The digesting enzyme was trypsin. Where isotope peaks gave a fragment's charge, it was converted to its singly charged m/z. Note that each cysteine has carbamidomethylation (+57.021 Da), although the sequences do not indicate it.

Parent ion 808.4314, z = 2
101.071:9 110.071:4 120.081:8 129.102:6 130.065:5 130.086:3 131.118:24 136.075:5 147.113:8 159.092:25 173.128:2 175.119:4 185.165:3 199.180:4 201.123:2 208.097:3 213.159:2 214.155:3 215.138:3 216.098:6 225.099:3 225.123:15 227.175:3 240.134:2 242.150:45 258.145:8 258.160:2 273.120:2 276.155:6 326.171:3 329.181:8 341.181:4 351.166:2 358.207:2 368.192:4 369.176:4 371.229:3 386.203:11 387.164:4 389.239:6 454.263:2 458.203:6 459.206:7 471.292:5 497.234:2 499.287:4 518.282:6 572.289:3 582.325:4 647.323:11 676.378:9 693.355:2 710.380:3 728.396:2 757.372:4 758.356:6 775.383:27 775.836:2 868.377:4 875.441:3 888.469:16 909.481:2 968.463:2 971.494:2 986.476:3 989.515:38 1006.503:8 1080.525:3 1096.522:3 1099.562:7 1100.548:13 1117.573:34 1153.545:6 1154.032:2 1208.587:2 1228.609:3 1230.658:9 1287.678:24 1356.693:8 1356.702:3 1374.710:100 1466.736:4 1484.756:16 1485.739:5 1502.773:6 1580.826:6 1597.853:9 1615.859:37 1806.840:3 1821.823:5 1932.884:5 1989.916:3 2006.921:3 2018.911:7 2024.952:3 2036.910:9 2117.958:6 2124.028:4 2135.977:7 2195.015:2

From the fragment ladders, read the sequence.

The precursor at m/z 808.4314, charge 2+, has a neutral mass of 1614.848 Da.

y ladder from the C-terminus, baseline water + proton = 19.018:
y1 147.113: +128.095 = K
y2 276.155: +129.042 = E
y3 389.239: +113.084 = L/I
y4 518.282: +129.043 = E
y5 647.323: +129.041 = E
y6 775.383: +128.060 = Q
y7 888.469: +113.086 = L/I
y8 989.515: +101.046 = T
y9 1117.573: +128.058 = Q
y10 1230.658: +113.085 = L/I
y11 1287.678: +57.020 = G
y12 1374.710: +87.032 = S
y13 1502.773: +128.063 = Q
Gap from the last y ion to MH+: 113.08 = L/I

b-ion ladder, read starting at the N-terminus, from a single proton (1.007):
b2 242.150: +241.143 = a gap (could be L/I + Q, in either order)
b3 329.181: +87.031 = S
b4 386.203: +57.022 = G
b5 499.287: +113.084 = L/I
b7 728.396: +229.109 = a gap (could be Q + T, in either order)

Match: IQSGLQTIQEELEK, calculated mass 1614.846 Da. The ladders do not distinguish L from I.

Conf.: 99%
Fragment ions:
101.071 Q immonium
129.102 y1-H2O
130.086 y1-NH3
147.113 y1
214.155 a2
215.138 int TI
216.098 int QS
225.123 b2-NH3
242.150 b2
258.145 y2-H2O
273.120 int QSG
276.155 y2
329.181 b3
358.207 a4
368.192 b4-H2O
369.176 b4-NH3
371.229 y3-H2O
386.203 b4
389.239 y3
471.292 a5
499.287 b5
518.282 y4
647.323 y5
710.380 b7-H2O
728.396 b7
757.372 y6-H2O
758.356 y6-NH3
775.383 y6
888.469 y7
989.515 y8
1099.562 y9-H2O
1100.548 y9-NH3
1117.573 y9
1230.658 y10
1287.678 y11
1356.702 y12-H2O
1374.710 y12
1484.756 y13-H2O
1485.739 y13-NH3
1502.773 y13
1615.859 prec